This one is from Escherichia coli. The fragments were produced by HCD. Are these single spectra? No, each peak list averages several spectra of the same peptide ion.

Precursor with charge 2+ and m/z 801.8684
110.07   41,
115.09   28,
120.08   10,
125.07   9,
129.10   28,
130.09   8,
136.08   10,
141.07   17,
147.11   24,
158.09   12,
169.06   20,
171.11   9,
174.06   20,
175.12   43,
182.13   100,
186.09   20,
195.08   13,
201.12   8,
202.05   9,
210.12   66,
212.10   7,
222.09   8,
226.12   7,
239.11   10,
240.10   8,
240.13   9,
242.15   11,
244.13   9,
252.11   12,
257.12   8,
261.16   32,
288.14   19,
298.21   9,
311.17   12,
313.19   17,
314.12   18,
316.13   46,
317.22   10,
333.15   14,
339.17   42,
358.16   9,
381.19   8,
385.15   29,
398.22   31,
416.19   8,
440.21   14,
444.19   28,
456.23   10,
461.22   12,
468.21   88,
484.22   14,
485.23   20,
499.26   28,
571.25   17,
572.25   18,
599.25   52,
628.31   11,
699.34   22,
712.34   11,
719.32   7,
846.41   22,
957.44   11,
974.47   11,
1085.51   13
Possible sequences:
1. ANP(diox)WQQFAETHNK (99%)
Mods: dioxidation on P3 | Elemental formula: C70H99N21O23 | Source protein: Small ribosomal subunit protein bS1 (rpsA, P0AG67) | Location: 351-363 | Protein's organism: Escherichia coli | Order taken from the database: A1-N2, P3-Q5
Annotation:
110.07: Imm-H
120.08: Imm-F
129.10: y1-H2O
130.09: y1-NH3
147.11: y1
158.09: a2
169.06: b2-NH3
186.09: b2
244.13: y2-NH3
261.16: y2
381.19: y3-NH3
398.22: y3
444.19: internal P(diox)WQ
499.26: y4
572.25: internal P(diox)WQQ
628.31: y5
699.34: y6
719.32: internal P(diox)WQQF
846.41: y7
974.47: y8
1085.51: y9-NH3